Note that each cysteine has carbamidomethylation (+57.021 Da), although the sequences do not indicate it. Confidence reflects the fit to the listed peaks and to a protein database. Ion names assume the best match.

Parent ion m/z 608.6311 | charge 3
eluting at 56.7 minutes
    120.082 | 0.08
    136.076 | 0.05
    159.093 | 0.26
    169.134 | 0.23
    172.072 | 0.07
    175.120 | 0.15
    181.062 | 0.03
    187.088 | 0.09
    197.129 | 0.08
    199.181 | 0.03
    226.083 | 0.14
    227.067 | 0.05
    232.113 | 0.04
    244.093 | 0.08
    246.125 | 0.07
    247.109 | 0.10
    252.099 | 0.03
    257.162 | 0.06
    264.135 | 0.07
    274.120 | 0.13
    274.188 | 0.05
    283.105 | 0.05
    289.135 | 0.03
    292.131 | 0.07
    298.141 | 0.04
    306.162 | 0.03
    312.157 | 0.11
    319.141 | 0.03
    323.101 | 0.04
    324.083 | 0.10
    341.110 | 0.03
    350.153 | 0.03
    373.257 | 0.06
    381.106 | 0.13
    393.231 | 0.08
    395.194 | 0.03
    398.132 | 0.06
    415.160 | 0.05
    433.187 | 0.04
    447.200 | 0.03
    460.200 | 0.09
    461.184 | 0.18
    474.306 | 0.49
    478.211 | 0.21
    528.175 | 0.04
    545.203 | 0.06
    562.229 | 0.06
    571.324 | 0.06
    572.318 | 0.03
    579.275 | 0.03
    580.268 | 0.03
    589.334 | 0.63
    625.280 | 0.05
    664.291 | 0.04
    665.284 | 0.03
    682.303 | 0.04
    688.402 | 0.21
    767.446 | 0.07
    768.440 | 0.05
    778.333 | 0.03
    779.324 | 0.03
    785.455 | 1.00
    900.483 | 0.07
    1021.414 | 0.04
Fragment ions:
- y1+ +R, 175.120
- y2+ +V, 274.188
- y3+ +V, 373.257
- y4+ +T, 474.306
- y5+ +D, 589.334
- y6+ +V, 688.402
- y7+ +P, 785.455
- y7++, 393.231
- y8+ +D, 900.483
- b2+ +QY, 292.131
- b3+ +W, 478.211
- b4+ +F, 625.280
- b5+ +G, 682.303
- y2-NH3+, 257.162
- y5-H2O+, 571.324
- y7-H2O+, 767.446
- b2-H2O+, 274.120
- b3-H2O+, 460.200
- b3-NH3+, 461.184
- b5-H2O+, 664.291
- b6-H2O+, 778.333
- b6-NH3+, 779.324
- b8-H2O+, 1021.414
- a2+, 264.135
- int(PV-CO), 169.134
- int(GN), 172.072
- int(PV), 197.129
- int(QD), 244.093
- int(DPV), 312.157
- int(FGN), 319.141
- int(YW), 350.153
- int(GNQD), 415.160
- int(FGNQ), 447.200
- Imm-F, 120.082
- Imm-Y, 136.076
- Imm-W, 159.093
Best candidate: QYWFGNQDPVDTVVR - 99%
PTMs: none; Matched intensity: 77%; Protein: Zinc finger FYVE domain-containing protein 1 (ZFYVE1, Q9HBF4); Protein's organism: Homo sapiens; Measured neutral mass: 1822.871 Da

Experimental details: The sample was sourced from Homo sapiens. The digesting enzyme was trypsin. How were the ions fragmented? By HCD.